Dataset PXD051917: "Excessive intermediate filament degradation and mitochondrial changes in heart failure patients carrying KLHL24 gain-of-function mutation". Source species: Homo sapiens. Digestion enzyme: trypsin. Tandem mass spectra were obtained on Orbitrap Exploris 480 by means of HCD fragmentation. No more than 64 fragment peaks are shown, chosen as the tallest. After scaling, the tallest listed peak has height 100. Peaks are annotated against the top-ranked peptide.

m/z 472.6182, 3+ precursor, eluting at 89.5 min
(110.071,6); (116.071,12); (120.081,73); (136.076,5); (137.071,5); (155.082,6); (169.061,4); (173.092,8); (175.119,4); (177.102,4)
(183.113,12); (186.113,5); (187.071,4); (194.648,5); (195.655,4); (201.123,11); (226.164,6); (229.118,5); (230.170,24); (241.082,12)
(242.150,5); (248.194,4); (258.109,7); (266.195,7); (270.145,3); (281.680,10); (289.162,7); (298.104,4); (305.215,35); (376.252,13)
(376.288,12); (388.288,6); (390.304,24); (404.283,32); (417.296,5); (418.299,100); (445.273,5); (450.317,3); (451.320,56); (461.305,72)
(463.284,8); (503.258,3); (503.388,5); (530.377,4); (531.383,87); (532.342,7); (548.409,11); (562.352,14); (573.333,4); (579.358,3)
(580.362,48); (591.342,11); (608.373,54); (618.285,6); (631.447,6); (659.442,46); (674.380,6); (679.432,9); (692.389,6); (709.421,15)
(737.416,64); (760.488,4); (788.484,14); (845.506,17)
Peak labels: 451.320 (y1 +K[+304.2071]); 226.164 (y1++); 580.362 (y2 +E); 679.432 (y3 +V); 404.283 (b1 +[+304.2071]-V); 461.305 (b2 +G); 608.373 (b3 +F); 737.416 (b4 +E); 562.352 (y2-H2O); 281.680 (y2-H2O++); 376.288 (a1); 709.421 (a4); 201.123 (internal EV-CO); 229.118 (internal EV); 120.081 (immonium F); 305.215 (cleaved tag)
Matches:
- [+304.2071]-VGFEVEK[+304.2071] [confident]
Elemental formula: C53[13C]14H108N10[15N]4O18; Calculated monoisotopic mass: 1414.8317 Da; Error: +0.7 ppm; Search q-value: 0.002; Protein match: Ataxin-10 (ATXN10, Q9UBB4); Measured neutral mass: 1414.833 Da